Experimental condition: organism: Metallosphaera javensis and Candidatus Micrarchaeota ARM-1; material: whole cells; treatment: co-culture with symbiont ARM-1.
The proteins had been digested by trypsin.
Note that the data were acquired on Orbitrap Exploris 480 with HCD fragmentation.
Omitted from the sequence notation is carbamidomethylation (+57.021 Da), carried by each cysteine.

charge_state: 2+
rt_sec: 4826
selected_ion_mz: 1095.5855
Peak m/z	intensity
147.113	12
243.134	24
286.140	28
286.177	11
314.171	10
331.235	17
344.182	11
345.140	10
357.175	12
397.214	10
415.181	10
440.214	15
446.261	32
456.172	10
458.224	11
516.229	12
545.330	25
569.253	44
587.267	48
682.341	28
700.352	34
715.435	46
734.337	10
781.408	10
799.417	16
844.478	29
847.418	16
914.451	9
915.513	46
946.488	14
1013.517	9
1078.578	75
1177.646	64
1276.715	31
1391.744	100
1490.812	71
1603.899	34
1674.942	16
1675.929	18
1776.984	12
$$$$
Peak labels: 1391.744 is y13, 1078.578 is y10, 1490.812 is y14, 1177.646 is y11, 587.267 is b6, 715.435 is y7, 915.513 is y9, 569.253 is b6-H2O, 700.352 is b7, 1603.899 is y15, 446.261 is y4, 1276.715 is y12, 844.478 is y8, 682.341 is b7-H2O, 286.140 is b3, 545.330 is y5, 243.134 is internal LE, 331.235 is y3, 799.417 is b8, 1674.942 is y16, 147.113 is y1, 516.229 is b5, 286.177 is internal TAL, 344.182 is internal LET, 415.181 is b4, 314.171 is internal VDV, 781.408 is b8-H2O, 1013.517 is b10, 914.451 is b9
Interpretation: GDLETALVDVVYAEGLVDALK
Estimated probability: 99%
Also possible: none in contention
Share of listed intensity explained: 87%
Bond coverage: 16 of 20